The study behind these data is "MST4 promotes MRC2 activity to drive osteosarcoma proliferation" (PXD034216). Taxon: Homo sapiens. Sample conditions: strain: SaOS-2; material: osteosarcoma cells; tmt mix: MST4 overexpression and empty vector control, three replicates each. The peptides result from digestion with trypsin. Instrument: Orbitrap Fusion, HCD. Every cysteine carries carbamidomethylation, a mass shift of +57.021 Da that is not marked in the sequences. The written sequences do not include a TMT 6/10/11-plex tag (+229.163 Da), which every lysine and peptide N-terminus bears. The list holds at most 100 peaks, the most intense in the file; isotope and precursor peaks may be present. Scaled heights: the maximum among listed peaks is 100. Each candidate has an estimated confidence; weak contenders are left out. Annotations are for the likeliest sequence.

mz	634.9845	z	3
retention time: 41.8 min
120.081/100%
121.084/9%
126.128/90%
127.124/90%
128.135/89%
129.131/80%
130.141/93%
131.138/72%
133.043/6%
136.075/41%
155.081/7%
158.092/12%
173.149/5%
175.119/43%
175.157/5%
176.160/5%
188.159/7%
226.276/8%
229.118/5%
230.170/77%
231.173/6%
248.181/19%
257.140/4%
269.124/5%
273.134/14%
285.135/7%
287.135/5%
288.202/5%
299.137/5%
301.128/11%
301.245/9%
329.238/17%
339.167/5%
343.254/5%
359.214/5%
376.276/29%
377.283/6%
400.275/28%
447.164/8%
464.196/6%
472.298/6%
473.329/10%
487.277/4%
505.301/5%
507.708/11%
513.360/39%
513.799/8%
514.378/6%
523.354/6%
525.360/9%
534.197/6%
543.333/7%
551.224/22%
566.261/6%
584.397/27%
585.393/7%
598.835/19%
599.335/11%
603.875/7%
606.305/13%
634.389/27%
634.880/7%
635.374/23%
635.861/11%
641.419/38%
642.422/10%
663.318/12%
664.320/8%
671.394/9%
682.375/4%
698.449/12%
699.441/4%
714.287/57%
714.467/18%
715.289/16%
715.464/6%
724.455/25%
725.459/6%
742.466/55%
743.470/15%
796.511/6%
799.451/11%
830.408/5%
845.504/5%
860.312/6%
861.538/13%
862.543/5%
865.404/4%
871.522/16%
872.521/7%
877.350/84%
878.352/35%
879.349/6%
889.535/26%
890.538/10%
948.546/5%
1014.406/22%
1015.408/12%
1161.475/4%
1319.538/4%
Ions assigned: 175.119 [y1+]; 464.196 [y3+]; 551.224 [y4+]; 714.287 [y5+]; 877.350 [y6+]; 1014.406 [y7+]; 507.708 [y7++]; 1161.475 [y8+]; 1319.538 [y10+]; 329.238 [b1+]; 400.275 [b2+]; 513.360 [b3+]; 584.397 [b4+]; 641.419 [b5+]; 742.466 [b6+]; 889.535 [b7+]; 513.799 [b8++]; 158.092 [y1-NH3+]; 287.135 [y2-NH3+]; 447.164 [y3-NH3+]; 534.197 [y4-NH3+]; 724.455 [b6-H2O+]; 871.522 [b7-H2O+]; 301.245 [a1+]; 714.467 [a6+]; 861.538 [a7+]; 257.140 [int(FH-CO)]; 273.134 [int(HY-CO)]; 285.135 [int(FH)]; 301.128 [int(HY)]; 120.081 [Imm-F]; 133.043 [Imm-C(cam)]; 136.075 [Imm-Y]; 230.170 [cleaved tag]; 126.128 [reporter]; 127.124 [reporter]; 128.135 [reporter]; 129.131 [reporter]; 130.141 [reporter]; 131.138 [reporter]; 121.084 [Imm-F isotope]; 231.173 [cleaved tag isotope]; 642.422 [b5+ isotope]; 715.289 [y5+ isotope]; 725.459 [b6-H2O+ isotope]; 743.470 [b6+ isotope]; 862.543 [a7+ isotope]; 872.521 [b7-H2O+ isotope]; 878.352 [y6+ isotope]; 879.349 [y6+ 2nd isotope]; 890.538 [b7+ isotope]; 1015.408 [y7+ isotope]
Hits:
  VALAGTFHYYSCER | 99%
Modified residues: only the fixed ones
Molecular formula: C83[13C]4H128N21[15N]O24S
Error: +1.0 ppm
Matched intensity: 79%
Bond coverage: 12 of 13
Protein: Sterol-4-alpha-carboxylate 3-dehydrogenase, decarboxylating (NSDHL, Q15738)
Measured neutral mass: 1901.932 Da